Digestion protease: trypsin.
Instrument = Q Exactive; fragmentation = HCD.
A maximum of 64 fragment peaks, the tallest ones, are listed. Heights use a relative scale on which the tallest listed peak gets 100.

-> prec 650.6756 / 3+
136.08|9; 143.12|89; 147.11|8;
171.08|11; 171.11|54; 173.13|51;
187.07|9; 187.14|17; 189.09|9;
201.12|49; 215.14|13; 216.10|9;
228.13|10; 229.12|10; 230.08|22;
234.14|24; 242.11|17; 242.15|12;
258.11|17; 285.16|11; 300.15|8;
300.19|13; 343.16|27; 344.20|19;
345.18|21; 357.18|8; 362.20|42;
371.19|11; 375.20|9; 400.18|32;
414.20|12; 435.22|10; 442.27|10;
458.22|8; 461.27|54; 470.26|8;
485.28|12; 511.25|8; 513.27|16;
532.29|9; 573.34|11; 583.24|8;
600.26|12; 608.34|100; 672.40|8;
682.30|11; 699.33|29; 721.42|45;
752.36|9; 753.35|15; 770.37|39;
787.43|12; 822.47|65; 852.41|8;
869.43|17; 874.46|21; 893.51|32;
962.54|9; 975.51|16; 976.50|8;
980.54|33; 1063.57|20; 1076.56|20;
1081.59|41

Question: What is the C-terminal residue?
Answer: K (lysine).

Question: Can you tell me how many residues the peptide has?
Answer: A total of 19 residues.

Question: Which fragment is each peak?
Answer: 147.11 y1+ +K | 234.14 y2+ +S | 362.20 y3+ +Q | 461.27 y4+ +V | 608.34 y5+ +F | 721.42 y6+ +L | 822.47 y7+ +T | 893.51 y8+ +A | 980.54 y9+ +S | 1081.59 y10+ +T | 171.11 b2+ +AV | 285.16 b3+ +N | 400.18 b4+ +D | 513.27 b5+ +L | 699.33 b7+ +GE | 770.37 b8+ +A | 869.43 b9+ +V | 344.20 y3-H2O+ | 345.18 y3-NH3+ | 962.54 y9-H2O+ | 1063.57 y10-H2O+ | 532.29 y10-H2O++ | 682.30 b7-NH3+ | 752.36 b8-H2O+ | 753.35 b8-NH3+ | 852.41 b9-NH3+ | 143.12 a2+ | 485.28 a5+ | 975.51 parent++ | 171.08 int(TS-H2O) | 173.13 int(VT-CO) | 187.07 int(GE) | 187.14 int(TL-CO) | 189.09 int(TS) | 201.12 int(VT) | 215.14 int(TL) | 216.10 int(QS) | 228.13 int(VQ) | 229.12 int(DL) | 230.08 int(ND) | 258.11 int(GEA) | 300.15 int(LGE) | 343.16 int(NDL) | 357.18 int(GEAV) | 375.20 int(FVQ)

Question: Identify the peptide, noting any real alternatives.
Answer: AVNDLGEAVTSATLFVQSK (prob. 99%)

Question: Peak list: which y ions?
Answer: y1, y2, y3, y4, y5, y6, y7, y8, y9 and y10.